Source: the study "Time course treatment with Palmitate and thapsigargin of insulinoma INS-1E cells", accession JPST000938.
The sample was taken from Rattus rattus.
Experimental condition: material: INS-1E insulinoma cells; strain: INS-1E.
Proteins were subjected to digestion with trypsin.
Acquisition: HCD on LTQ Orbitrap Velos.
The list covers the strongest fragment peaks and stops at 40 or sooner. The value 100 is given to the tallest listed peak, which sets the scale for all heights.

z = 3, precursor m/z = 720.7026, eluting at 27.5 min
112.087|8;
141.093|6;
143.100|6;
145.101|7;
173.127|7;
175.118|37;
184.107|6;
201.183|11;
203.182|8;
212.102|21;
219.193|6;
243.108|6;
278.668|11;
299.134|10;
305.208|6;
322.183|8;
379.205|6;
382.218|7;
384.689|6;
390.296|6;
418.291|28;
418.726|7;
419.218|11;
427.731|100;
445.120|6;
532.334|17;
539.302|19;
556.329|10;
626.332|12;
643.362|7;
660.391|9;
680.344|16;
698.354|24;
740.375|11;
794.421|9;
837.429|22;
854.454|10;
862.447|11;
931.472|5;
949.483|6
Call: [+304.2054]-LNQSDSIEDPNSPAGRR
Estimated probability: 99%
Modified residues: an iTRAQ 8-plex tag on the N-terminus | Molecular formula: C81[13C]7H146N29[15N]O33 | Explained intensity: 79% | Neutral mass: 2159.086 Da | Residues whose order the peaks leave open: S4-D5, I7-D9, P13-R16
Peak identities:
y1 175.118
y5 556.329
y5(2+) 278.668
y6 643.362
y6(2+) 322.183
y7(2+) 379.205
y8 854.454
y8(2+) 427.731
b1 418.291
b2 532.334
b3 660.391
b5 862.447
b6 949.483
y5-17 539.302
y6-17 626.332
y7-17 740.375
y8-17 837.429
y8-18(2+) 418.726
y8-17(2+) 419.218
b6-18 931.472
a1 390.296
PN-28 internal 184.107
PN internal 212.102
NQ internal 243.108
PNS internal 299.134
PAGR internal 382.218
imm(R-17) 112.087
cleaved tag 305.208